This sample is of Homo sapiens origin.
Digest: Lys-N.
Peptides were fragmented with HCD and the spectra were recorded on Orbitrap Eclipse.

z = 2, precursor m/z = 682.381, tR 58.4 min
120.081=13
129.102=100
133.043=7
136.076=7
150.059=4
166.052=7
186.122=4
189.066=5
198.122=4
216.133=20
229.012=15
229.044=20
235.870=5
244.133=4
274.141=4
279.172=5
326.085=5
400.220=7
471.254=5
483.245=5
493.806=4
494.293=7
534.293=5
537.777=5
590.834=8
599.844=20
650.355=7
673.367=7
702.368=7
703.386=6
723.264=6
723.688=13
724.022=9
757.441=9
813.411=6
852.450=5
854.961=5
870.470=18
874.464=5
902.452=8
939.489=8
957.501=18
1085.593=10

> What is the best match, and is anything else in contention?
KGVDAQGTLSKIF
Estimated probability: 99%
Other candidates: none

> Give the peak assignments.
120.081 = imm F; 186.122 = b2; 279.172 = y2; 400.220 = b4; 471.254 = b5; 494.293 = y4; 534.293 = b11-H2O²⁺; 590.834 = b12-H2O²⁺; 599.844 = b12²⁺; 673.367 = prec-H2O²⁺; 852.450 = b9-H2O; 870.470 = b9; 939.489 = b10-H2O; 957.501 = b10; 1085.593 = b11